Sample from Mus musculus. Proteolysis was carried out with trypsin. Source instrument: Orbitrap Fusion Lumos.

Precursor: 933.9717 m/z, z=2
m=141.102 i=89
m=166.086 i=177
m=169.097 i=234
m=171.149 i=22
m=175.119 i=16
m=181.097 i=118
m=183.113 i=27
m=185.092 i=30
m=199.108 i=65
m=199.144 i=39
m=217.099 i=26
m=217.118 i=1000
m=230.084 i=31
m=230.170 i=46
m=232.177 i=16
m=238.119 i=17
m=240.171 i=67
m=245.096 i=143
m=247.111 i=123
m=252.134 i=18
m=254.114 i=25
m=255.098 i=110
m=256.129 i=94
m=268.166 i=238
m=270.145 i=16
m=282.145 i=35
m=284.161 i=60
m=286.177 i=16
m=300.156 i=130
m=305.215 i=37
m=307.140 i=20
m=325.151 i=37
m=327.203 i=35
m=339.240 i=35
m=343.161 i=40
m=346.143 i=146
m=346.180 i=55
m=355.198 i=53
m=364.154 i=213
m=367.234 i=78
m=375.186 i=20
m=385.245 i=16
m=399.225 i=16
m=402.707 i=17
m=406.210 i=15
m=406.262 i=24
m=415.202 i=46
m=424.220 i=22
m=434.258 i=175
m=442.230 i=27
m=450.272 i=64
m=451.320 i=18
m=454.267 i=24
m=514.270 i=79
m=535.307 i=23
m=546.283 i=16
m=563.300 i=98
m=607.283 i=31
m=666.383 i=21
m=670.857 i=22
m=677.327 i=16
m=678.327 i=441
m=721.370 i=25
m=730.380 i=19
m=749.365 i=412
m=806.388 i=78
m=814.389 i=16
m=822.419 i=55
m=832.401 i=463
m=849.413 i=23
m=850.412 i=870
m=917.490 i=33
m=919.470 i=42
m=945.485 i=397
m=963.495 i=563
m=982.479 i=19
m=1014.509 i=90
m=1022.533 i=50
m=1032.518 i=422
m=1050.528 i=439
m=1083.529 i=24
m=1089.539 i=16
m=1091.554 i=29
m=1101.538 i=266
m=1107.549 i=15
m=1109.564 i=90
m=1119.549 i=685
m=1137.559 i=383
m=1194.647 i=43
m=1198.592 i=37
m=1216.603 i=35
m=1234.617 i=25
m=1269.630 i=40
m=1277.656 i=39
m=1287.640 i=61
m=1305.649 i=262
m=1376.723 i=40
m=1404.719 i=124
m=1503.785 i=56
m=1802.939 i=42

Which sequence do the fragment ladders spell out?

Since the precursor at m/z 933.9717 has charge 2+, its neutral mass is 1865.929 Da.

The y ions, taken from the C-terminus, build up from water plus a proton (19.018):
y2 217.118: +198.100 = a gap consistent with P + T
y3 364.154: +147.036 = M(+15.99)
y? 730.380: +366.226 = residues not identified by this step
Remainder from the last y ion to MH+: 1136.56 = residues not identified by this step

b-ion series, N-terminus onward, starting at 1.007 (a proton):
b1 434.258: +433.251 = E with the terminal +304.21
b2 563.300: +129.042 = E
b3 678.327: +115.027 = D
b4 749.365: +71.038 = A
b5 850.412: +101.047 = T
b6 963.495: +113.083 = L/I
b7 1050.528: +87.033 = S
b8 1137.559: +87.031 = S
b9 1234.617: +97.058 = P
b10 1305.649: +71.032 = A
b11 1404.719: +99.070 = V
b12 1503.785: +99.066 = V
Subtract the last b ion from the whole peptide (MH+, less water): 345.14 = residues not identified by this step

These singly charged ions give only part of the sequence: (tmtpro)-EEDATLSSPAVVM(ox)[gap 198.100]. Each L may be isoleucine.

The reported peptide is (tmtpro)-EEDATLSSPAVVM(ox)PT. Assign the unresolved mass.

The gap of 198.100 is PT, calculated 198.100.
The whole peptide comes to 1865.925 Da, against 1865.929 measured.

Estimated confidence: secure, 99%
Interpreted peaks: 141.102 [internal-PA-CO], 169.097 [internal-PA], 171.149 [internal-VV-CO], 185.092 [internal-SP], 199.108 [y2-H2O], 199.144 [internal-VV], 217.099 [internal-M(ox)P-CO], 217.118 [y2], 238.119 [internal-SPA-H2O], 245.096 [internal-M(ox)P], 247.111 [internal-VM(ox)], 256.129 [internal-SPA], 268.166 [internal-PAV], 286.177 [internal-ATL], 300.156 [y3-CH4SO], 305.215 [cleaved tag], 343.161 [internal-SSPA], 346.143 [y3-H2O], 346.180 [internal-VVM(ox)], 355.198 [internal-SPAV], 364.154 [y3], 367.234 [internal-PAVV], 399.225 [y4-CH4SO], 406.262 [a1], 434.258 [b1], 514.270 [internal-PAVVM(ox)], 535.307 [a2], 563.300 [b2], 666.383 [y7-CH4SO], 678.327 [b3], 721.370 [a4], 730.380 [y7], 749.365 [b4], 822.419 [a5], 832.401 [b5-H2O], 850.412 [b5], 945.485 [b6-H2O], 963.495 [b6], 1022.533 [a7], 1032.518 [b7-H2O], 1050.528 [b7], 1109.564 [a8], 1119.549 [b8-H2O], 1137.559 [b8], 1216.603 [b9-H2O], 1234.617 [b9], 1277.656 [a10], 1287.640 [b10-H2O], 1305.649 [b10], 1376.723 [a11], 1404.719 [b11], 1503.785 [b12]